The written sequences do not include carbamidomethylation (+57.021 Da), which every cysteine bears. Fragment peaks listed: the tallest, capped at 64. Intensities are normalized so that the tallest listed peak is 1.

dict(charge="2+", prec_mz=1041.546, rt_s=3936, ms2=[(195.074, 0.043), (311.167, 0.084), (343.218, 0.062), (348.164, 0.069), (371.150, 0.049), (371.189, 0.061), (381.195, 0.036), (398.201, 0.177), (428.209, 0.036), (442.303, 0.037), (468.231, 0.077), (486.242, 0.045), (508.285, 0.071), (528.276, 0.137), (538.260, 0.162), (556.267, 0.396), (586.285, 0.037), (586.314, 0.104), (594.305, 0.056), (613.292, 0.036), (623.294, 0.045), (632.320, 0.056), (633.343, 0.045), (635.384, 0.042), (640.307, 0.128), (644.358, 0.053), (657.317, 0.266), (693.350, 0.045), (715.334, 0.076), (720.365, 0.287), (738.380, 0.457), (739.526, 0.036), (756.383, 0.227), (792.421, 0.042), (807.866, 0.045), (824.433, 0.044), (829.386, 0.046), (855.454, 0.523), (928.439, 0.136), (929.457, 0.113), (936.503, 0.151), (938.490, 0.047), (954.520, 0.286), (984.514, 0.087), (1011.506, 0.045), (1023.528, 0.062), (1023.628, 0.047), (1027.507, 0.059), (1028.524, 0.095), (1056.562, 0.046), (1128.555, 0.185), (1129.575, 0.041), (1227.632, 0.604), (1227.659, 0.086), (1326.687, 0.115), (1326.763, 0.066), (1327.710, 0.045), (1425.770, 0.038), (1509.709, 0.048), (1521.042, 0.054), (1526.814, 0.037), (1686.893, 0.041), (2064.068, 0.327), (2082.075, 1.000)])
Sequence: NPVSSATVVVTVVNENEAPR
Match confidence: 99%
PTMs: none | Molecular formula: C88H148N26O32 | Theoretical neutral mass: 2081.0753 Da | Bonds covered: 13 of 19 | Precursor neutral mass: 2081.077 Da | Order taken from the database: P2-V3, S5-A6, N16-R20
Ion assignments:
586.285 y5
715.334 y6
829.386 y7
928.439 y8
1027.507 y9
1128.555 y10
1227.632 y11
1326.687 y12
1425.770 y13
1526.814 y14
984.514 y19++
311.167 b3
398.201 b4
556.267 b6
657.317 b7
756.383 b8
855.454 b9
954.520 b10
195.074 b2-NH3
538.260 b6-H2O
738.380 b8-H2O
936.503 b10-H2O
528.276 a6
2082.075 precursor
371.189 internal PVSS

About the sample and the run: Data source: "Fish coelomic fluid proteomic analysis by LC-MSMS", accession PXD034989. Protease for the digest: trypsin. Acquisition instrument: timsTOF Pro.